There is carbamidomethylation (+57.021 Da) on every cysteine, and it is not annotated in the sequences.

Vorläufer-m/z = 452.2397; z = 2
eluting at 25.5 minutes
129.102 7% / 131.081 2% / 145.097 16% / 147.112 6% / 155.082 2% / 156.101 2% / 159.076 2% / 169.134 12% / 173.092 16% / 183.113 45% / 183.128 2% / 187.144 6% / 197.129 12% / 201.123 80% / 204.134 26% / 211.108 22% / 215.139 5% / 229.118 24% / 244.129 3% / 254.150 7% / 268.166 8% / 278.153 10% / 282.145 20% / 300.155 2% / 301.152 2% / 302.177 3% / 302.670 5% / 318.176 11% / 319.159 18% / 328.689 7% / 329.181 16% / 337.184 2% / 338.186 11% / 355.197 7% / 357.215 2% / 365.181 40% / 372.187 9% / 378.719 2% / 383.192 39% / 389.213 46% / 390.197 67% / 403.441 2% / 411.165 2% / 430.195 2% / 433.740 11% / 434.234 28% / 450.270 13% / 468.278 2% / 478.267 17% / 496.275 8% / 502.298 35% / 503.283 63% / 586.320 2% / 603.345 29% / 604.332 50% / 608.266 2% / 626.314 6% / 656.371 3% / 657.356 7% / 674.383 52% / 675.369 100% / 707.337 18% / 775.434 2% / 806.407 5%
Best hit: EVATIAN(deam)GK (confident)
Formula: C38H66N10O15; Calculated mass: 902.4709 Da; Share of listed intensity explained: 60%; Bonds covered: 7 of 8; Protein's organism: Homo sapiens; Measured neutral mass: 902.465 Da; Residues whose order the peaks leave open: E1-V2
Matched peaks: 129.102 -> y1-H2O, 145.097 -> int AT-CO, 147.112 -> y1, 155.082 -> int AT-H2O, 173.092 -> int AT, 187.144 -> int TI-CO, 197.129 -> int TI-H2O, 201.123 -> a2, 204.134 -> y2, 211.108 -> b2-H2O, 215.139 -> int TI, 229.118 -> b2, 282.145 -> b3-H2O, 300.155 -> b3, 301.152 -> y3-H2O, 302.670 -> y6^2, 319.159 -> y3, 329.181 -> y7-H2O^2, 338.186 -> y7^2, 357.215 -> int ATIA, 372.187 -> y4-H2O, 378.719 -> y8-H2O^2, 383.192 -> b4-H2O, 390.197 -> y4, 496.275 -> b5-H2O, 503.283 -> y5, 586.320 -> y6-H2O, 604.332 -> y6, 657.356 -> y7-H2O, 675.369 -> y7

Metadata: The biological material was derived from Homo sapiens. Precursors were fragmented using HCD.